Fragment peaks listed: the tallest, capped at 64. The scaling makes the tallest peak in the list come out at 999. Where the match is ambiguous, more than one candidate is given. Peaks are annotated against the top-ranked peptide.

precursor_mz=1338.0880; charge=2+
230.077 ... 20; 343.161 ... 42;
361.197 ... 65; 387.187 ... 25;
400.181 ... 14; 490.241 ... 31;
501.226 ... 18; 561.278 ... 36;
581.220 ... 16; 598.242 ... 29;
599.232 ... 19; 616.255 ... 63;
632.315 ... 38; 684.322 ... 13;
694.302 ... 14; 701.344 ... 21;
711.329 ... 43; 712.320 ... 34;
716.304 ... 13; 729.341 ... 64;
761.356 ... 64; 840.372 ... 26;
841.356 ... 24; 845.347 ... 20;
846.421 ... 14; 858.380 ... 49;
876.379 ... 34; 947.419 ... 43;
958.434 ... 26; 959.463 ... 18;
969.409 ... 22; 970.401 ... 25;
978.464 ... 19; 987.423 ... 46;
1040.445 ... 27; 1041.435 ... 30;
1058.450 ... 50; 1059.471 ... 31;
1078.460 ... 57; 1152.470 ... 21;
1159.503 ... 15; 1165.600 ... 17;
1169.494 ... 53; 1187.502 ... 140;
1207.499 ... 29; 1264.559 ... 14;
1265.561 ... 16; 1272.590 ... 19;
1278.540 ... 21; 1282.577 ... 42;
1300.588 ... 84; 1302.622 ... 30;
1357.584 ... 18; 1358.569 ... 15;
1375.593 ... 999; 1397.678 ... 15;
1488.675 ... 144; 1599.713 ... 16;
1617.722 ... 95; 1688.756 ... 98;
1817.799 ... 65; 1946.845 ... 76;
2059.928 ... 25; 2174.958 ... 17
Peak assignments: {"361.197": "y2 +WR", "490.241": "y3 +E", "561.278": "y4 +A", "632.315": "y5 +A", "761.356": "y6 +E", "876.379": "y7 +D", "947.419": "y8 +A", "1078.460": "y9 +M", "1207.499": "y10 +E", "1278.540": "y11 +A", "1375.593": "y12 +P", "1488.675": "y13 +I", "1617.722": "y14 +E", "1688.756": "y15 +A", "1817.799": "y16 +E", "1946.845": "y17 +E", "2059.928": "y18 +I", "2174.958": "y19 +D", "230.077": "b2 +ND", "343.161": "b3 +L", "400.181": "b4 +G", "501.226": "b5 +T", "616.255": "b6 +D", "729.341": "b7 +I", "858.380": "b8 +E", "987.423": "b9 +E", "1187.502": "b11 +AE", "1300.588": "b12 +I", "1357.584": "y12-H2O", "1358.569": "y12-NH3", "1599.713": "y14-H2O", "598.242": "b6-H2O", "599.232": "b6-NH3", "711.329": "b7-H2O", "712.320": "b7-NH3", "840.372": "b8-H2O", "841.356": "b8-NH3", "969.409": "b9-H2O", "970.401": "b9-NH3", "1040.445": "b10-H2O", "1041.435": "b10-NH3", "1169.494": "b11-H2O", "1282.577": "b12-H2O", "701.344": "a7", "1159.503": "a11", "1272.590": "a12", "387.187": "int. DLGT"}
Shortlist:
  NDLGTDIEEAEIPAEMADEAAEWR	0.99
Formula: C112H171N29O45S
Theoretical neutral mass: 2674.1705 Da
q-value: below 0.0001

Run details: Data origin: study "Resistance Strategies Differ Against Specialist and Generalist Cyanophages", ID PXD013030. Sample conditions: organism: Synechococcus; treatment: uninfected. For digestion, trypsin was used. Fragmentation: HCD; instrument: Q Exactive.